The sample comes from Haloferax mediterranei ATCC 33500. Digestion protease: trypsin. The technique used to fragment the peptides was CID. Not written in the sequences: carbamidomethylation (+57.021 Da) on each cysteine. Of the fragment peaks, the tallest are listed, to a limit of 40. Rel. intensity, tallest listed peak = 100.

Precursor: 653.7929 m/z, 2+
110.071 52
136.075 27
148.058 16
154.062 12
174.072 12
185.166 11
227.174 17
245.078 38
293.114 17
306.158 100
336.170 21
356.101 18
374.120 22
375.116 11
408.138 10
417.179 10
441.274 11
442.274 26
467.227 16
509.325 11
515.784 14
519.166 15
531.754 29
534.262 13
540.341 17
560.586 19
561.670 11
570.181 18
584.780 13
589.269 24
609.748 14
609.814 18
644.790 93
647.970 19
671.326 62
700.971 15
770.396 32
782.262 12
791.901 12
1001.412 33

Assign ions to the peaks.
* 306.158 = y2
* 644.790 = p-H2O(2+)
* 671.326 = y5
* 110.071 = imm(H)
* 245.078 = b2
* 1001.412 = b8
* 770.396 = y6
* 531.754 = y8(2+)
* 136.075 = imm(Y)
* 589.269 = y9(2+)
* 374.120 = b3
* 336.170 = y5(2+)
* 293.114 = int. EY
* 467.227 = y7(2+)
* 519.166 = b4-H2O
* 534.262 = y4
* 408.138 = int. DEY

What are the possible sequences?
EDEYVHLDMR (near certain)

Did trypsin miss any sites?
No missed cleavages.